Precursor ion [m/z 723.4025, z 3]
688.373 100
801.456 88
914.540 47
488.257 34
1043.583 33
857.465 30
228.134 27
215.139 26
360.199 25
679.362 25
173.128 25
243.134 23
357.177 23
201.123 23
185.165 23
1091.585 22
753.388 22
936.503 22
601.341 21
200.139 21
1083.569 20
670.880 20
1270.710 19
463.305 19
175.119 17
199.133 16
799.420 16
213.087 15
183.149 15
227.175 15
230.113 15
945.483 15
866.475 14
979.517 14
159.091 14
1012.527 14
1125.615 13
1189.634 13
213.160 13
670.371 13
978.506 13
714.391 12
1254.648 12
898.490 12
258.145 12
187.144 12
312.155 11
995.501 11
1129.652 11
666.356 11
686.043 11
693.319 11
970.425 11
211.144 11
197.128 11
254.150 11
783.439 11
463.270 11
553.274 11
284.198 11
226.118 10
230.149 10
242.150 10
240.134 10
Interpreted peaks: y1 175.119 | y3 360.199 | y4 488.257 | y5 601.341 | y6 688.373 | y7 801.456 | y8 914.540 | y9 1043.583 | y11 1270.710 | b2 243.134 | b3 357.177 | b7 799.420 | b8 898.490 | b9 1012.527 | b10 1125.615 | b11 1254.648 | y7-H2O 783.439 | b9-NH3 995.501 | a2 215.139 | internal LS-CO 173.128 | internal LV-CO 185.165 | internal NL-CO 200.139 | internal LS 201.123 | internal LV 213.160 | internal IL 227.175 | internal NL 228.134 | internal LQ 242.150
Leading candidate: IENLDTLVNLEILSLQANR [very strong]
Modifications: none; Calculated monoisotopic mass: 2167.1848 Da; Precursor mass error: +0.4 ppm; Bond coverage: 13 of 18; Neutral mass: 2167.186 Da; Residues whose order the peaks leave open: I1-E2, L4-L7, A17-N18

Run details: Sample from Drosophila melanogaster. Protease used: trypsin. Recorded with HCD fragmentation (instrument: Orbitrap Eclipse).